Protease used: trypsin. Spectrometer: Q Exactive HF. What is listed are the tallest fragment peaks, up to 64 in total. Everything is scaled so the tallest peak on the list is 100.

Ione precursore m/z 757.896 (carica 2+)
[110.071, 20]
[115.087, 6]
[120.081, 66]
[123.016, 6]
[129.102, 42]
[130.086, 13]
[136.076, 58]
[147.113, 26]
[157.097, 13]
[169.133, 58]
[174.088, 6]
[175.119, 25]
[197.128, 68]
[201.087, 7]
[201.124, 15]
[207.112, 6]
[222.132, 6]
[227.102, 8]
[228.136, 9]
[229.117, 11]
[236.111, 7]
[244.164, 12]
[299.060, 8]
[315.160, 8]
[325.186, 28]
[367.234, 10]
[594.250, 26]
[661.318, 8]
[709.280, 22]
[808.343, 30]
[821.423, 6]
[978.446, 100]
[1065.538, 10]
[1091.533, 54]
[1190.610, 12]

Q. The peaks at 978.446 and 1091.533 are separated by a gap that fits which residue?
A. gap=113.087; residue=leucine or isoleucine (L/I); residue mass=113.084

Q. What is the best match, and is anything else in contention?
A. VGAPVIGLVDC(cam)AGMR (0.99)

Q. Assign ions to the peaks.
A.
m/z 129.102: a(2)
m/z 157.097: b(2)
m/z 169.133: internal PV-CO
m/z 175.119: y(1)
m/z 197.128: internal PV
m/z 228.136: b(3)
m/z 325.186: b(4)
m/z 367.234: internal PVIG
m/z 594.250: y(5)
m/z 709.280: y(6)
m/z 808.343: y(7)
m/z 978.446: y(9)
m/z 1091.533: y(10)
m/z 1190.610: y(11)